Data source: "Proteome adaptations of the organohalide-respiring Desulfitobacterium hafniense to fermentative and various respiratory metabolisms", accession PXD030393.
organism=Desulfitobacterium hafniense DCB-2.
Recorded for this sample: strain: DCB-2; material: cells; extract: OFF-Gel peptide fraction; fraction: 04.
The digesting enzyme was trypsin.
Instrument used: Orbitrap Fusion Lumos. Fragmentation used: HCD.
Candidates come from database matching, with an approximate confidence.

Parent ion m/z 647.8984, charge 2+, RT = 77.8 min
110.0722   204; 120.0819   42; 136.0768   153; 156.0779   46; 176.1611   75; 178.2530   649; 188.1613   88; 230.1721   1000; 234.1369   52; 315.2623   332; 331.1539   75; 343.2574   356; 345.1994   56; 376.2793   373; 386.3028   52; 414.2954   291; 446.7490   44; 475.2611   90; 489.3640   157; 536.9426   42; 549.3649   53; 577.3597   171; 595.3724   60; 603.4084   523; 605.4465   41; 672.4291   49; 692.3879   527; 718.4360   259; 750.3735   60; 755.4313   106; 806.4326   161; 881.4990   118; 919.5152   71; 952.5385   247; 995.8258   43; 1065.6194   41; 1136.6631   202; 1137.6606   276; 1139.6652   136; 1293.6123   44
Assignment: [+229.1629]-IAYN[+0.9840]NLK[+229.1629]
Probability correct: 0.99
Molecular formula: C54[13C]8H101N11[15N]2O16
Monoisotopic mass: 1293.7698 Da
Precursor error: +9.6 ppm
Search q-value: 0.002
From protein: Outer membrane efflux protein (Dhaf_4479, B8FWI2)
Residues the ladder does not order: none
Assignments:
110.0722   204 <unassigned>; 120.0819   42 <unassigned>; 136.0768   153 <imm Y>; 156.0779   46 <unassigned>; 176.1611   75 <unassigned>; 178.2530   649 <unassigned>; 188.1613   88 <unassigned>; 230.1721   1000 <intact tag>; 234.1369   52 <unassigned>; 315.2623   332 <a(1)+>; 331.1539   75 <unassigned>; 343.2574   356 <b(1)+>; 345.1994   56 <unassigned>; 376.2793   373 <y(1)+>; 386.3028   52 <a(2)+>; 414.2954   291 <b(2)+>; 446.7490   44 <unassigned>; 475.2611   90 <unassigned>; 489.3640   157 <y(2)+>; 536.9426   42 <unassigned>; 549.3649   53 <a(3)+>; 577.3597   171 <b(3)+>; 595.3724   60 <unassigned>; 603.4084   523 <y(3)+>; 605.4465   41 <unassigned>; 672.4291   49 <unassigned>; 692.3879   527 <b(4)+>; 718.4360   259 <y(4)+>; 750.3735   60 <unassigned>; 755.4313   106 <unassigned>; 806.4326   161 <b(5)+>; 881.4990   118 <y(5)+>; 919.5152   71 <b(6)+>; 952.5385   247 <y(6)+>; 995.8258   43 <unassigned>; 1065.6194   41 <unassigned>; 1136.6631   202 <unassigned>; 1137.6606   276 <unassigned>; 1139.6652   136 <unassigned>; 1293.6123   44 <unassigned>